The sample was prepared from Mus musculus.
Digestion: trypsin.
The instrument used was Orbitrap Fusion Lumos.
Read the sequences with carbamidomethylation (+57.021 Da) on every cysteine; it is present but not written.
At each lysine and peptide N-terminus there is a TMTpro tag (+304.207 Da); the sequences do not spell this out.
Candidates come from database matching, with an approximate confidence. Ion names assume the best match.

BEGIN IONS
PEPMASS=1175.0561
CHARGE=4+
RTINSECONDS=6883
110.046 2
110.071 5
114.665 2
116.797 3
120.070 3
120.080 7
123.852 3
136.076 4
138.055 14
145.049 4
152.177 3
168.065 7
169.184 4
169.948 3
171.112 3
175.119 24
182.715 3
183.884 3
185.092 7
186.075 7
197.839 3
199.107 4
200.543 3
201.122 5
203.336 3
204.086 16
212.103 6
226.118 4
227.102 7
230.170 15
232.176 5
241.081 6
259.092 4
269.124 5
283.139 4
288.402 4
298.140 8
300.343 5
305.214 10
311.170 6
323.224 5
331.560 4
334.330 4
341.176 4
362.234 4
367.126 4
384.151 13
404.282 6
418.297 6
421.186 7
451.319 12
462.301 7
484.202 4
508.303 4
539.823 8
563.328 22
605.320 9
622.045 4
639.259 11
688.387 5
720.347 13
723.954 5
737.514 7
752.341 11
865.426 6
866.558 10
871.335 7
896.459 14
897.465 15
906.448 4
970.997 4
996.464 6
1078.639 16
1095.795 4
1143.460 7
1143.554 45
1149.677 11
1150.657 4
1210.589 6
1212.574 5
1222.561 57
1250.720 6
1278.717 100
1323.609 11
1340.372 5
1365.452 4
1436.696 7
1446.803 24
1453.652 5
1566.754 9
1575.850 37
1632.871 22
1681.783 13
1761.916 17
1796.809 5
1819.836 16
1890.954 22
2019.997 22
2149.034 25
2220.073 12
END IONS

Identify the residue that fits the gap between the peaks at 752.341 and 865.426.
The gap amounts to 113.085; the matching residue is leucine or isoleucine (L/I) at residue mass 113.084.

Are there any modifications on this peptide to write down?
No modification to report.

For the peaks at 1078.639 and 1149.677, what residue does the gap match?
The match is alanine (A): gap 71.038, residue mass 71.037.

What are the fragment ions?
175.119 y1 | 421.186 y3 | 639.259 y5 | 752.341 y6 | 865.426 y7 | 996.464 y8 | 1222.561 y10 | 1323.609 y11 | 1436.696 y12 | 1819.836 y16 | 737.514 b1 | 866.558 b2 | 1078.639 b4 | 539.823 b4^2 | 1149.677 b5 | 1278.717 b6 | 688.387 b7^2 | 1446.803 b8 | 1575.850 b9 | 1632.871 b10 | 1761.916 b11 | 1890.954 b12 | 2019.997 b13 | 2149.034 b14 | 2220.073 b15 | 1250.720 a6 | 171.112 internal TP-CO | 199.107 internal TP | 201.122 internal LS | 212.103 internal PN | 227.102 internal EP | 241.081 internal EE-H2O | 259.092 internal EE | 269.124 internal PNG | 283.139 internal APN | 298.140 internal AEP | 384.151 internal PNGD | 484.202 internal PAEGE | 305.214 cleaved tag

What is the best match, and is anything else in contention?
KEPDAEPAEGEEEEAQAATTDAPNGDLTPEMILSMMDR
Confidence in the match: 0.99

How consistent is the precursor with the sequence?
Computed m/z 1175.0564, giving -0.2 ppm error.

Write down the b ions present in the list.
b1, b2, b4, b5, b6, b7, b8, b9, b10, b11, b12, b13, b14 and b15.

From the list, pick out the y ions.
y1, y3, y5, y6, y7, y8, y10, y11, y12 and y16.

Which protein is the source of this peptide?
Transcriptional repressor CTCF (Ctcf, Q61164), residues 699 to 736.